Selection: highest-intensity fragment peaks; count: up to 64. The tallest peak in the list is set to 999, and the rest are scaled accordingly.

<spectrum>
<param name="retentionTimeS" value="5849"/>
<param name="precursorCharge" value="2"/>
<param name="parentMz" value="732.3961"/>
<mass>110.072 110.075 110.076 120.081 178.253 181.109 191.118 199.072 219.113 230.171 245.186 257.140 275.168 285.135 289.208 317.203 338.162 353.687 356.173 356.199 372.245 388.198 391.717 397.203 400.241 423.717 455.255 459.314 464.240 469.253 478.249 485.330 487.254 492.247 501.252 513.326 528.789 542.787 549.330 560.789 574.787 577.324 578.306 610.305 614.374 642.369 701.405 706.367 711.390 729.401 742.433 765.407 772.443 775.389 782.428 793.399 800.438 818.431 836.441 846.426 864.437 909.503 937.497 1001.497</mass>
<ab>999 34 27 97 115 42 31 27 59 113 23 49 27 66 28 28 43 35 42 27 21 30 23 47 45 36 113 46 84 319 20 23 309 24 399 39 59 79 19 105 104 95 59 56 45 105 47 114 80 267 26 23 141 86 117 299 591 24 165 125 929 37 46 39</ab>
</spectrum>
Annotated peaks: y2 = 245.186, b1 = 317.203, b2 = 464.240, b3 = 577.324, b4 = 706.367, b5 = 793.399, b6 = 864.437, b7 = 1001.497, b7²⁺ = 501.252, b8²⁺ = 574.787, b9²⁺ = 610.305, b2-CH4SO = 400.241, b3-CH4SO = 513.326, b4-CH4SO = 642.369, b5-CH4SO = 729.401, b5-H2O = 775.389, b6-CH4SO = 800.438, b6-H2O = 846.426, b7-CH4SO = 937.497, b7-H2O²⁺ = 492.247, a1 = 289.208, a3 = 549.330, a5 = 765.407, a6 = 836.441, internal FA-CO = 191.118, internal FA = 219.113, internal HF-CO = 257.140, internal HF = 285.135, internal AHF = 356.173, immonium H = 110.072, immonium F = 120.081, whole tag = 230.171
Proposed peptides:
1. [+229.1629]-SM[+15.9949]IESAHFALL (confidence 99%)
Modified residues: a TMT 6/10/11-plex tag on the N-terminus and oxidation on M2 | Mass error: +5.7 ppm | Bond coverage: 9 of 10 | Protein: Glyoxalase-like domain-containing protein (Dhaf_2887, B8FXJ1) | Taxon: Desulfitobacterium hafniense

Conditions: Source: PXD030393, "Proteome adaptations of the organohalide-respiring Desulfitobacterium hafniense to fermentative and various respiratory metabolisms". The sample derives from Desulfitobacterium hafniense DCB-2. Digestion enzyme: trypsin. For these measurements the instrument was Orbitrap Fusion Lumos and fragmentation was done by HCD.